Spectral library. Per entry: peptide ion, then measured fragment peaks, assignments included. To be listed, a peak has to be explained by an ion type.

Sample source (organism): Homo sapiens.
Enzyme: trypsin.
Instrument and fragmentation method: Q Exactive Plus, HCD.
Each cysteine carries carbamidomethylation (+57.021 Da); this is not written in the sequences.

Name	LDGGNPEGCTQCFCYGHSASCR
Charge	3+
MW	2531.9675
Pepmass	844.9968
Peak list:
101.071 1220 imm. Q
120.081 1778 imm. F
133.043 2300 imm. C(cam)
136.076 1883 imm. Y
158.092 1147 y1-NH3
175.119 6114 y1
201.122 1396 a2
218.060 1319 internal GC
229.117 2328 b2
248.069 1273 internal SC
343.161 1287 b4
344.118 1845 internal DGGN
422.179 1736 y3
457.203 1273 b5
580.249 2332 y5
717.307 2198 y6
774.330 5819 y7
817.310 3665 y13^2+
897.321 1667 y14^2+
925.837 7399 y15^2+
937.394 1810 y8
990.371 1500 y16^2+
1038.891 9999 y17^2+
1097.429 1436 y9
1244.501 2153 y10
END
Certainty: 99%